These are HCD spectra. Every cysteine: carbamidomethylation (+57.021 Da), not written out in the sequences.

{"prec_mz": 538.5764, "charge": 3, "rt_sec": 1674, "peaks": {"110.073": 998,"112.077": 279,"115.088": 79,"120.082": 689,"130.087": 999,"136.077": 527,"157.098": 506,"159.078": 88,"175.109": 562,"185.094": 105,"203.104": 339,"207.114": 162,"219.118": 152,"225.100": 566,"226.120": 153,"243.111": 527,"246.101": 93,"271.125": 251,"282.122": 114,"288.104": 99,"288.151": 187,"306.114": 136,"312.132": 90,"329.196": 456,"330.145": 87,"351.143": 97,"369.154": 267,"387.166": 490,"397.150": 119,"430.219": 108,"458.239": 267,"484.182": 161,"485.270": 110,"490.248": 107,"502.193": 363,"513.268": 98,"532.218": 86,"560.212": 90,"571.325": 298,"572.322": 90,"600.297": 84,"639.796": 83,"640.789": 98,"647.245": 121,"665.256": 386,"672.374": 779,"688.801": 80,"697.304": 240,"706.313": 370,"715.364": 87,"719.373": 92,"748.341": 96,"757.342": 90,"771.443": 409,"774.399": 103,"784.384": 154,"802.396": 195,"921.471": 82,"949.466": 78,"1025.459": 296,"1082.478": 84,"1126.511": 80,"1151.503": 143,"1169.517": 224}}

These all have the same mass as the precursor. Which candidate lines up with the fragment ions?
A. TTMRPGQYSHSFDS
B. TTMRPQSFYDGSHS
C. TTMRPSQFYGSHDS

Option: B; peptide: TTMRPQSFYDGSHS. The counts of b and y ions that match are 4 for A, 12 for B and 8 for C.

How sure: near certain
What each peak is:
mz,ion
110.073,Imm-H
120.082,Imm-F
136.077,Imm-Y
175.109,a2
185.094,b2-H2O
203.104,b2
225.100,y2-H2O
226.120,int PQ
243.111,y2
282.122,int GSH
288.151,int MR
312.132,y3-H2O
330.145,y3
369.154,y4-H2O
387.166,y4
397.150,int DGSH
484.182,y5-H2O
490.248,b4
502.193,y5
513.268,int MRPQ
640.789,y11^2
647.245,y6-H2O
665.256,y6
697.304,y12-H2O^2
706.313,y12^2
715.364,b6
774.399,a7
784.384,b7-H2O
802.396,b7
921.471,a8
949.466,b8